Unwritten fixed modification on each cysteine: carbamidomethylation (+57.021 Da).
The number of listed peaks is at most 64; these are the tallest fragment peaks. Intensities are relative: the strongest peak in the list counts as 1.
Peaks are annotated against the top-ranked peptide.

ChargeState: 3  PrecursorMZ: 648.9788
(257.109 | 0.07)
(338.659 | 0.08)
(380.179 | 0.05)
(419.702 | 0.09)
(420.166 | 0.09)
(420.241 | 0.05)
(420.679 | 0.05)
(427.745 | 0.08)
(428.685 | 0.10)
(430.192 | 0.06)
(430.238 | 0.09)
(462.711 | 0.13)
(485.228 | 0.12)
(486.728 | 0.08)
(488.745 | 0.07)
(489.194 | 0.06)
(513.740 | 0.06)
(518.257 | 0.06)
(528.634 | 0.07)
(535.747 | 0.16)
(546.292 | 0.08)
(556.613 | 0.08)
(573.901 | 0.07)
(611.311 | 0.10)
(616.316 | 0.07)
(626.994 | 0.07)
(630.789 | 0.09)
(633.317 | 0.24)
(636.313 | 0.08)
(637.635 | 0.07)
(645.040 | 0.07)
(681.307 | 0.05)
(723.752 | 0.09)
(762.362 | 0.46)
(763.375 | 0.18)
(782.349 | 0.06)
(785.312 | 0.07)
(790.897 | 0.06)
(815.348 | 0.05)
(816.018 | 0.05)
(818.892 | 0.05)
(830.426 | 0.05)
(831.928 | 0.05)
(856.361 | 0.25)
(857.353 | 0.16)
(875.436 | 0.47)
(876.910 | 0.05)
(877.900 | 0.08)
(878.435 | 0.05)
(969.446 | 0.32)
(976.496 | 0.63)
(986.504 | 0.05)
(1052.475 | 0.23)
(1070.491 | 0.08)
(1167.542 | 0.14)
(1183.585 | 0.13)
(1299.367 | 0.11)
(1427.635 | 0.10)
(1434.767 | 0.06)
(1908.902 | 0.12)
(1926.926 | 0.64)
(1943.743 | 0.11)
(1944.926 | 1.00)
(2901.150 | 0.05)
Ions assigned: 1944.926 prec | 976.496 y7 | 875.436 y6 | 762.362 y5 | 969.446 b9 | 856.361 b8 | 633.317 y4 | 1052.475 b10-H2O | 535.747 b10²⁺ | 1183.585 b11 | 485.228 b9²⁺ | 428.685 b8²⁺ | 1427.635 b13 | 420.166 b8-NH3²⁺ | 1070.491 b10 | 488.745 y7²⁺ | 785.312 b7 | 876.910 b15-H2O²⁺
Putative IDs:
- TMHDSVNALTLEDEK(+86.04)R	40%

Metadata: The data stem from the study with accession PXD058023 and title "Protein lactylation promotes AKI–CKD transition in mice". Sample species: Mus musculus. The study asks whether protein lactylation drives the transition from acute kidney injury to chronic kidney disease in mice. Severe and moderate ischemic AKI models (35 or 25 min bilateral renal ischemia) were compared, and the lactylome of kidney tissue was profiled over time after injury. Recorded for this sample: material: kidney. Proteins were cut into peptides with trypsin. What were the spectra measured on? timsTOF Pro. Where isotope peaks gave a fragment's charge, it was converted to its singly charged m/z.